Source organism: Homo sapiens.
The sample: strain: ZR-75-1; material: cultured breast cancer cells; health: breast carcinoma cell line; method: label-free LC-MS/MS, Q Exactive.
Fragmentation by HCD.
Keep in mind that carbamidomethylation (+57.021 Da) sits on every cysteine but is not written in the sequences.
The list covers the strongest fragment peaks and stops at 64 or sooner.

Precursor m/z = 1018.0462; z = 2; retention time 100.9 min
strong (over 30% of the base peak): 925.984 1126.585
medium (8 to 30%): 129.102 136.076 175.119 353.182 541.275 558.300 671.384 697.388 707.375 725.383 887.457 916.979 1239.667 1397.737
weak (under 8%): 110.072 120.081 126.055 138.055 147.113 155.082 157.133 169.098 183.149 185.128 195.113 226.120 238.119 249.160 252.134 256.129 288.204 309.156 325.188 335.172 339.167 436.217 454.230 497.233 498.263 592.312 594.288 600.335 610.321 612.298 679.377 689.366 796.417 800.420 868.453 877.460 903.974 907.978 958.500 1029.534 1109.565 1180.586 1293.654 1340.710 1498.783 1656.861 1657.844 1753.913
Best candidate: ALPPGTTGTLPAASELPASQR (99%)
Formula: C88H147N25O30 | Theoretical neutral mass: 2034.0746 Da | Mass error: +1.6 ppm | Matched intensity: 70% | Taxon: Homo sapiens | Neutral mass: 2034.078 Da
Peaks accounted for:
mz,ion
155.082,internal PG
157.133,a2
169.098,internal PA
175.119,y1
185.128,b2
195.113,internal PP
238.119,internal PGT-H2O
252.134,internal PPG
256.129,internal PGT
353.182,internal PPGT
454.230,internal PPGTT
541.275,y5-NH3
558.300,y5
671.384,y6
796.417,b9
800.420,y7
868.453,y18-H2O++
877.460,y18++
887.457,y8
916.979,y19-H2O++
925.984,y19++
958.500,y9
1029.534,y10
1109.565,y11-NH3
1126.585,y11
1239.667,y12
1340.710,y13
1397.737,y14
1498.783,y15
1656.861,y17
1753.913,y18